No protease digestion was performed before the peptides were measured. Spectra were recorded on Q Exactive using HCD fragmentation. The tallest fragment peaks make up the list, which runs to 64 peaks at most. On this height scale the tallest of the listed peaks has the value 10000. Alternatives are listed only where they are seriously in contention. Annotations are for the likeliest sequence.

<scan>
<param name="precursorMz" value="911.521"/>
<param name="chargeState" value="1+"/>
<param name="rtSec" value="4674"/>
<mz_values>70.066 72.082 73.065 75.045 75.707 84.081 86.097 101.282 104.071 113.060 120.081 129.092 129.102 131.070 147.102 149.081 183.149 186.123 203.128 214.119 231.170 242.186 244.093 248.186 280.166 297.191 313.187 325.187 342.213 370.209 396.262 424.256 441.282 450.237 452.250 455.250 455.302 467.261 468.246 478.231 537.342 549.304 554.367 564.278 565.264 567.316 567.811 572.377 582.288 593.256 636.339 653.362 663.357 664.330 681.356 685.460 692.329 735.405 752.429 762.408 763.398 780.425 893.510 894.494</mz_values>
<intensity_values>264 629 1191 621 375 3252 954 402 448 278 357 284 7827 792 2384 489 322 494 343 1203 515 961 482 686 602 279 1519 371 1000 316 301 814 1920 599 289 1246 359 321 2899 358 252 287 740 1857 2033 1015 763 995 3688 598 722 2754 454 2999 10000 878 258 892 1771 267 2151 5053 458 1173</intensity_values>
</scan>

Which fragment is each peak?
y2 +VL at 231.17, y5 +KNV at 572.38, y6 +I at 685.46, b4 at 468.25, b5 +N at 582.29, b6 +V at 681.36, b7 +V at 780.43, b4-H2O at 450.24, b5-H2O at 564.28, b5-NH3 at 565.26, b6-NH3 at 664.33, b7-H2O at 762.41, b7-NH3 at 763.40, a6 at 653.36, a7 at 752.43, precursor-H2O at 893.51, precursor-NH3 at 894.49, int. NV-CO at 186.12, int. NV at 214.12, int. IK at 242.19, int. NVV at 313.19, int. KNV at 342.21, int. KNVV at 441.28, imm. V at 72.08, imm. K-NH3 at 84.08, imm. L/I at 86.10

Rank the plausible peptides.
- [Gln->pyro-Glu]-QDIKNVVL (confident, 99%)